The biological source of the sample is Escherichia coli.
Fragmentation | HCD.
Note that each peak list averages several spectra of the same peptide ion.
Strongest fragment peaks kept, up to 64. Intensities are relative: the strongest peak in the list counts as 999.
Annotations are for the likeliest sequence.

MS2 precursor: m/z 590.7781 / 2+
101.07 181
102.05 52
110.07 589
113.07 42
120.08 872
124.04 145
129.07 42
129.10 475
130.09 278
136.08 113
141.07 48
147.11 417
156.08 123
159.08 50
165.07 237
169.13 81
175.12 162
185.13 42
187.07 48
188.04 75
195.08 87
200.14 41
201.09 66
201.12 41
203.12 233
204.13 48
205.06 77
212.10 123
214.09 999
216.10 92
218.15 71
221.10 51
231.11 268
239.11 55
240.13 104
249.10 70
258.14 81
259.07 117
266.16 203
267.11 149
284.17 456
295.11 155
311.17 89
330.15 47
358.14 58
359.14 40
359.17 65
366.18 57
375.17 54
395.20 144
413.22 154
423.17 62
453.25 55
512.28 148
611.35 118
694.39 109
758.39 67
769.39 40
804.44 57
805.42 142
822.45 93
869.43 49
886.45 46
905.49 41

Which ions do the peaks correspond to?
120.08: Imm-F, 110.07: Imm-H, 129.10: y1-H2O, 284.17: y2, 147.11: y1, 130.09: y1-NH3, 231.11: b2-CH4SO, 266.16: y2-H2O, 101.07: Imm-Q, 295.11: b2, 413.22: y3, 512.28: y4, 395.20: y3-H2O, 611.35: y5, 694.39: y6-CH4SO, 822.45: y7-CH4SO, 758.39: y6, 359.17: b3-CH4SO, 423.17: b3, 366.18: VEH internal, 375.17: QM[+15.9949]V internal, 102.05: Imm-E, 869.43: y7-NH3, 886.45: y7

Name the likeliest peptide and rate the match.
FM[+15.9949]QM[+15.9949]VVEHK
Reliability: very strong

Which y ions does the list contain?
y1, y2, y3, y4, y5, y6 and y7.

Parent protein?
Xylose isomerase (xylA, P00944), residues 212 to 220.

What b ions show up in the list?
b2 and b3.

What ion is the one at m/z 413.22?
That's y3 at m/z 413.22, in other words the last 3 residues (EHK), charge 1+.